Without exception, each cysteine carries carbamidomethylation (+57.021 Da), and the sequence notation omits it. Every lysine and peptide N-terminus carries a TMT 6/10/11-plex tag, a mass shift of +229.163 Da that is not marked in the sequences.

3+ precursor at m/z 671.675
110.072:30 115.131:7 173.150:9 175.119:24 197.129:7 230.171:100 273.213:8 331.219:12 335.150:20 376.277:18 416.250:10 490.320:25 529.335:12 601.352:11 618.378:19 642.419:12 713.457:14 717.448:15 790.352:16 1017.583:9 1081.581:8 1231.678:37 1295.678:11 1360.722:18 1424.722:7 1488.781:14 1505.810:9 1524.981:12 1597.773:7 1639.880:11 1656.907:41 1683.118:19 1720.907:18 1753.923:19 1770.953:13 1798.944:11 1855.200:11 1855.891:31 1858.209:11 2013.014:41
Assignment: WLLAHCGRPQTECR (very high, 99%)
Chemical formula: C83[13C]4H138N27[15N]O23S2; Calculated mass: 2012.0036 Da; Explained intensity: 39%; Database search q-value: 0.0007; Organism: Homo sapiens
Interpreted peaks: intact tag at 230.171 | precursor at 2013.014 | imm(H) at 110.072 | y1 at 175.119 | y2 at 335.150 | y6 at 790.352 | b4 at 713.457 | b3 at 642.419 | b2 at 529.335 | b1 at 416.250 | y13 at 1597.773

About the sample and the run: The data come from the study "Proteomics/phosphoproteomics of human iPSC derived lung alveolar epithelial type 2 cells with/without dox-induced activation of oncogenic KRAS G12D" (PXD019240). Sample: Homo sapiens. Conditions of this sample: strain: iPSC line with NKX2-1 GFP and SFTPC tdTomato reporters; material: iPSC-derived alveolar epithelial type 2 cells; genotype: doxycycline-inducible KRAS G12D in AAVS1; extract: whole proteome; tmt mix: doxycycline vs vehicle. Protease for the digest: trypsin. The data come from Q Exactive HF-X. These are deconvoluted peaks, so an ion of higher charge, the precursor included, can appear at its 1+ m/z.